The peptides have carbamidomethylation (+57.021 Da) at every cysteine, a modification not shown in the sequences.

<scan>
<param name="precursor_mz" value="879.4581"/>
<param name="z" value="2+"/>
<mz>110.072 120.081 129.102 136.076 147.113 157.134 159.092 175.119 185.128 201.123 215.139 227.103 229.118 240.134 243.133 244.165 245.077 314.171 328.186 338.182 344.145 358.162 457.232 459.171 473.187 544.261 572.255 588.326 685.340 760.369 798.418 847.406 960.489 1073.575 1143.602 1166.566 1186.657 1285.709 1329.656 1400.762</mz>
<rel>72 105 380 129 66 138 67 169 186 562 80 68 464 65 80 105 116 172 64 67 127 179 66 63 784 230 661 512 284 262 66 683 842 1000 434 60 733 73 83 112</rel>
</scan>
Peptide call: DIEDVIILSGDHLYR
Chance of being right: 99%
Also possible: none in contention
Calculated mass: 1756.8996 Da; Share of listed intensity explained: 80%; Cleavages seen: 11 of 14; Protein: Glucose-1-phosphate adenylyltransferase (LOC100839765, I1GNL6); Protein positions: 190-204; Precursor neutral mass: 1756.902 Da
Fragment annotation: {"immonium H": 110.072, "immonium Y": 136.076, "y1": 175.119, "a2": 201.123, "int(IE-CO)": 215.139, "b2": 229.118, "int(IE)": 243.133, "int(ED)": 245.077, "int(DVI)": 328.186, "y2": 338.182, "int(EDV)": 344.145, "b3": 358.162, "int(IEDV)": 457.232, "b4": 473.187, "a5": 544.261, "b5": 572.255, "y4": 588.326, "b6": 685.340, "y6": 760.369, "b7": 798.418, "y7": 847.406, "y8": 960.489, "y9": 1073.575, "y10": 1186.657, "y12": 1400.762}

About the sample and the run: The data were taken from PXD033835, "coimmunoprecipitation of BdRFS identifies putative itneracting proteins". Source organism: Brachypodium distachyon. The study looks for proteins that interact with the Brachypodium distachyon Regulator of Stress and Flowering protein (BdRFS) in healthy leaf tissue. An N-terminally His-SUMO-tagged BdRFS, truncated by its first 45 residues to make it soluble, was used as bait for co-immunoprecipitation, and the eluted proteins were identified by LC-MS/MS. Recorded for this sample: material: leaf; health: healthy; extract: co-immunoprecipitation eluate, in-gel trypsin digest. Peptides were produced with trypsin as the protease. Instrument = Q Exactive HF. Charge deconvolution was applied to those fragments whose charge was readable.